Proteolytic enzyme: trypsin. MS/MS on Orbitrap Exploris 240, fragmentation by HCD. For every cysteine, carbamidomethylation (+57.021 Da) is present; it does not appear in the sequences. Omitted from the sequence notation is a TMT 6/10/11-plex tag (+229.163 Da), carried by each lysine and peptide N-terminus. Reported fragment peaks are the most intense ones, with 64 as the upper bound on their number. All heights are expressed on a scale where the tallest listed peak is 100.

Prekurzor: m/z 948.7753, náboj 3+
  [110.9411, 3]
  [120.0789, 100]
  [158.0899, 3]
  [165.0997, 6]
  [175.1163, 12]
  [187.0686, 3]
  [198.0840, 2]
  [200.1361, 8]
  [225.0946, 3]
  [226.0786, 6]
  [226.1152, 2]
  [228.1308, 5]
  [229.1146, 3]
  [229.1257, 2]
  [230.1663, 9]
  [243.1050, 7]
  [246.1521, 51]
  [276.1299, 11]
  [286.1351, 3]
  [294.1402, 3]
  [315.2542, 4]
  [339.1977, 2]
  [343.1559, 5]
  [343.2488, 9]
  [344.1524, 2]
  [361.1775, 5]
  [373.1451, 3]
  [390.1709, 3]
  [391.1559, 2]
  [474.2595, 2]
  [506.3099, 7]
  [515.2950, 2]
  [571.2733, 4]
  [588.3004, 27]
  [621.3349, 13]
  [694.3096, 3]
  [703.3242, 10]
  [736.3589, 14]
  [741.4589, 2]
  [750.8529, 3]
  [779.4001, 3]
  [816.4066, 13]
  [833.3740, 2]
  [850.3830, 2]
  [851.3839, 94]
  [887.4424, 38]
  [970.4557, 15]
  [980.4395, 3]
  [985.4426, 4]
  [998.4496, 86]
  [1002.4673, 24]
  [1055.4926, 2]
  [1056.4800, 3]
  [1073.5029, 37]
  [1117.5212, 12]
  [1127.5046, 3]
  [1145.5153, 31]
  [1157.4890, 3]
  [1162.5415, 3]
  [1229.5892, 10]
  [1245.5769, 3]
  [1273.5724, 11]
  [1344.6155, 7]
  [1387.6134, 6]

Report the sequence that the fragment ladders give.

Taking the precursor at m/z 948.7753 with its charge of 3+, we get a neutral mass of 2843.304 Da.

y series, C-terminal end first, starting from the mass of water plus a proton (19.018):
y1 175.1163: +156.0985 = R
y2 246.1521: +71.0358 = A
y3 361.1775: +115.0254 = D
y4 474.2595: +113.0820 = L/I
y5 588.3004: +114.0409 = N
y6 703.3242: +115.0238 = D
y7 816.4066: +113.0824 = L/I
y8 887.4424: +71.0358 = A
y9 1002.4673: +115.0249 = a gap consistent with D
y10 1073.5029: +71.0356 = A
y ion 1229.5892: +156.0863 = a gap, perhaps R, or G + V
y ion 1344.6155: +115.0263 = D
Difference between MH+ and the last y ion: 1499.70 = a stretch of undetermined residues

Here is the b series, read from the N-terminus and starting from a proton (1.007):
b1 343.2488: +342.2415 = L/I with the terminal +229.16
b2 506.3099: +163.0611 = Y
b3 621.3349: +115.0250 = D
b4 736.3589: +115.0240 = D
b5 851.3839: +115.0250 = D
b6 998.4496: +147.0657 = F
b7 1145.5153: +147.0657 = F
b8 1273.5724: +128.0571 = Q
b9 1387.6134: +114.0410 = N

Across the two ladders, b 1387.6134 to the complement of y 1344.6155: 113.09 = L/I

So far the sequence reads LYDDDFFQNLD{156.0863}A{115.0249}ALDNLDAR, with masses in place of the unread parts. Each L may be isoleucine.

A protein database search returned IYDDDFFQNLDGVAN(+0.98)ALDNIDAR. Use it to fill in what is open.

Gap 156.0863 -> GV (156.090)
Gap 115.0249 -> N(+0.98) (115.027)
The peptide's calculated mass is 2843.345 Da.

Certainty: 0.99
Fragment annotation: y1+ +R = 175.1163 | y2+ +A = 246.1521 | y3+ +D = 361.1775 | y4+ +I = 474.2595 | y5+ +N = 588.3004 | y6+ +D = 703.3242 | y7+ +L = 816.4066 | y8+ +A = 887.4424 | y9+ +N(+0.98) = 1002.4673 | y10+ +A = 1073.5029 | y12+ +GV = 1229.5892 | y13+ +D = 1344.6155 | b1+ +I = 343.2488 | b2+ +Y = 506.3099 | b3+ +D = 621.3349 | b4+ +D = 736.3589 | b5+ +D = 851.3839 | b6+ +F = 998.4496 | b7+ +F = 1145.5153 | b8+ +Q = 1273.5724 | b9+ +N = 1387.6134 | y1-NH3+ = 158.0899 | y2-NH3+ = 229.1257 | y3-NH3+ = 344.1524 | y5-NH3+ = 571.2733 | y9-NH3+ = 985.4426 | y10-H2O+ = 1055.4926 | y10-NH3+ = 1056.4800 | b5-H2O+ = 833.3740 | b6-H2O+ = 980.4395 | b7-H2O+ = 1127.5046 | a1+ = 315.2542 | a6+ = 970.4557 | a7+ = 1117.5212 | a8+ = 1245.5769 | int(AN(+0.98)) = 187.0686 | int(NL-CO) = 200.1361 | int(NL) = 228.1308 | int(LD) = 229.1146 | int(QN) = 243.1050 | int(FQ) = 276.1299 | int(LDG) = 286.1351 | int(NLD) = 343.1559 | int(FQN) = 390.1709 | imm F = 120.0789 | cleaved tag = 230.1663